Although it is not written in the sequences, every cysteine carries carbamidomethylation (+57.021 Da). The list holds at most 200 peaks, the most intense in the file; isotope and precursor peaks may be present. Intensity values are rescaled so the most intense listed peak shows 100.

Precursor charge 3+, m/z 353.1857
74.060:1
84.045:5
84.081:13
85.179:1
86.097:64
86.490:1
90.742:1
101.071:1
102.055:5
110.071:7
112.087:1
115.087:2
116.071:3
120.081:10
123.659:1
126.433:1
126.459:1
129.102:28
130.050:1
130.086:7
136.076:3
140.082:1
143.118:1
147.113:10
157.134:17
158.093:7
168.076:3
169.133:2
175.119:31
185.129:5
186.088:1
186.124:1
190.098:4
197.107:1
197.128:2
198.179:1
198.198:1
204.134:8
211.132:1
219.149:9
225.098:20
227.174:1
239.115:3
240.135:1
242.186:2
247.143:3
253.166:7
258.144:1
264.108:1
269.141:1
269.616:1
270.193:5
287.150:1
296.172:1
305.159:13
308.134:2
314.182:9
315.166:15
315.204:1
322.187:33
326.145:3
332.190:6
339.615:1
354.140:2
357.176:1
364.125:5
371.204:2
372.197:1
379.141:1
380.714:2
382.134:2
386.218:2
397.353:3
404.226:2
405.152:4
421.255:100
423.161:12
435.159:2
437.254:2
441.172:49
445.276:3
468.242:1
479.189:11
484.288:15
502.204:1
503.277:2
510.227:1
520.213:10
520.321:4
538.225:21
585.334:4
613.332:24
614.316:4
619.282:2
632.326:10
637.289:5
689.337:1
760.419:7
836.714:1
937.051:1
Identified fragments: 175.119 = y1 +R, 322.187 = y2 +F, 421.255 = y3 +V, 211.132 = y3++, 520.321 = y4 +V, 225.098 = b2 +SH, 326.145 = b3 +T, 441.172 = b4 +D, 538.225 = b5 +P, 269.616 = b5++, 637.289 = b6 +V, 158.093 = y1-NH3, 305.159 = y2-NH3, 404.226 = y3-NH3, 308.134 = b3-H2O, 423.161 = b4-H2O, 520.213 = b5-H2O, 619.282 = b6-H2O, 510.227 = a5, 169.133 = PV-CO internal, 197.128 = PV internal, 219.149 = VF-CO internal, 239.115 = HT internal, 247.143 = VF internal, 354.140 = HTD internal, 74.060 = imm. T, 110.071 = imm. H, 112.087 = imm. R-NH3, 120.081 = imm. F
Best match: SHTDPVVFR
Match probability: 0.99
Alternative assignments: n/a
Mass error: +0.0 ppm
Explained intensity: 50%
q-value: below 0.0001
Taxon: Sordaria macrospora
Likely co-fragmented peptide: LRVDEIQGK (3+), giving 147.113 = y1, 204.134 = y2, 270.193 = b2, 332.190 = y3, 445.276 = y4, 484.288 = b4, 613.332 = b5

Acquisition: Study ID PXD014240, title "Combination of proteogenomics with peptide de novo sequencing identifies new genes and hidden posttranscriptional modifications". Taxon: Sordaria macrospora. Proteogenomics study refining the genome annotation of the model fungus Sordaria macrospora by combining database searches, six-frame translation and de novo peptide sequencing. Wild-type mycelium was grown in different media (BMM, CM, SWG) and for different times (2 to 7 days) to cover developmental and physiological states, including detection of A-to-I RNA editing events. Sample conditions: strain: R19027 (wild type); genotype: wild type; genome: PRJNA391581; material: mycelium; time: 7 days; medium: BMM liquid medium; method: trypsin digestion, pH 8. Enzyme used for proteolysis: trypsin.